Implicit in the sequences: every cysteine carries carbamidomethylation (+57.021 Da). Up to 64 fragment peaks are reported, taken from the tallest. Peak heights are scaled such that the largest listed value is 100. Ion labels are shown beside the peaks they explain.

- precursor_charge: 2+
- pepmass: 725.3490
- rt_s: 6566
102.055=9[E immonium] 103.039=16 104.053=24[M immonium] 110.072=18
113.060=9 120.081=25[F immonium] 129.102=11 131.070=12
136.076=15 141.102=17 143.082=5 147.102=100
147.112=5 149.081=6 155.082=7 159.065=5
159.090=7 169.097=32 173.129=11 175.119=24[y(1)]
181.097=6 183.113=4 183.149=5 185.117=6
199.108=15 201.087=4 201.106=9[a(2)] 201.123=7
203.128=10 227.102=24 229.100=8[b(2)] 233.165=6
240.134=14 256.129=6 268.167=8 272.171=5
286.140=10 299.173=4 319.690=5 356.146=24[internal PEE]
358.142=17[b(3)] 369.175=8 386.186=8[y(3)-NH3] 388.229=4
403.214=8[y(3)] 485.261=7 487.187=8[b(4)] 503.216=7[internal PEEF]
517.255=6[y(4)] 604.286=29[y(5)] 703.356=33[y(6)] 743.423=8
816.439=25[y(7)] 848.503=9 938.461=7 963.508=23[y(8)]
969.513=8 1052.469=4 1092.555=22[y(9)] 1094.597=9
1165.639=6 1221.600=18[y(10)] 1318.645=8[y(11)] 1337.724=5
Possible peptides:
1. MPEEFLVSNPMR (99%)
Formula: C63H100N16O19S2
Calculated monoisotopic mass: 1448.6792 Da
Explained intensity: 41%
Backbone bonds with an ion: 10 of 11
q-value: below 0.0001
Protein match: Uncharacterized protein (CHLRE_17g714400v5, A0A2K3CPV3)
Protein positions: 628-639
Taxon: Chlamydomonas reinhardtii
Stretches of unproven order: P10-M11

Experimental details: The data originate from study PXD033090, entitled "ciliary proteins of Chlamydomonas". organism=Chlamydomonas reinhardtii. Sample conditions: strain: 21gr (CC-1690, mt+); genotype: wild type; material: cilia. The enzyme used for digestion was trypsin. Recorded with HCD fragmentation (instrument: Q Exactive HF).